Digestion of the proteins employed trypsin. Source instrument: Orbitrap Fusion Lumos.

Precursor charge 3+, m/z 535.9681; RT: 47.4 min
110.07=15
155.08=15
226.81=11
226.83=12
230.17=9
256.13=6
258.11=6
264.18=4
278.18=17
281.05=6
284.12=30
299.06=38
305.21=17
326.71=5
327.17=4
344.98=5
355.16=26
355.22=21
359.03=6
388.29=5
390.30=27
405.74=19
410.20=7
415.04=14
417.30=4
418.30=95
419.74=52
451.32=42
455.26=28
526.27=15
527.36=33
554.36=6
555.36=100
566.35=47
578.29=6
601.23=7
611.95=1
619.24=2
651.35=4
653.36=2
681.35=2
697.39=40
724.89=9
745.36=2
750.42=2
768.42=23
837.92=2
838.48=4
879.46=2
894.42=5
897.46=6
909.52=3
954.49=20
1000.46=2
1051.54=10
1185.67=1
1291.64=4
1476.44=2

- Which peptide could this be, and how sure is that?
  1. [TMTpro]-IHPGEAMDK[TMTpro] - 99%

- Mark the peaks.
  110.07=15 immonium H
155.08=15 internal PG
226.81=11 unassigned
226.83=12 unassigned
230.17=9 unassigned
256.13=6 unassigned
258.11=6 internal GEA
264.18=4 unassigned
278.18=17 b2++
281.05=6 unassigned
284.12=30 internal PGE
299.06=38 unassigned
305.21=17 intact tag
326.71=5 b3++
327.17=4 unassigned
344.98=5 unassigned
355.16=26 internal PGEA
355.22=21 b4++
359.03=6 unassigned
388.29=5 unassigned
390.30=27 a1+
405.74=19 unassigned
410.20=7 unassigned
415.04=14 unassigned
417.30=4 unassigned
418.30=95 b1+
419.74=52 b5++
451.32=42 y1+
455.26=28 b6++
526.27=15 y7++
527.36=33 a2+
554.36=6 unassigned
555.36=100 b2+
566.35=47 y2+
578.29=6 b8++
601.23=7 internal PGEAMD
611.95=1 unassigned
619.24=2 unassigned
651.35=4 unassigned
653.36=2 unassigned
681.35=2 unassigned
697.39=40 y3+
724.89=9 unassigned
745.36=2 unassigned
750.42=2 y4-H2O+
768.42=23 y4+
837.92=2 unassigned
838.48=4 b5+
879.46=2 y5-H2O+
894.42=5 unassigned
897.46=6 y5+
909.52=3 unassigned
954.49=20 y6+
1000.46=2 unassigned
1051.54=10 y7+
1185.67=1 unassigned
1291.64=4 unassigned
1476.44=2 unassigned

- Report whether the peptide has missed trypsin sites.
  No site was missed.

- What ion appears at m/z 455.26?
  Identity of m/z 455.26: b6++ - the first 6 residues (IHPGEA), charge 2+.

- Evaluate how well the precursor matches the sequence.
  The m/z should be 535.9687 in theory, so the error is -1.0 ppm.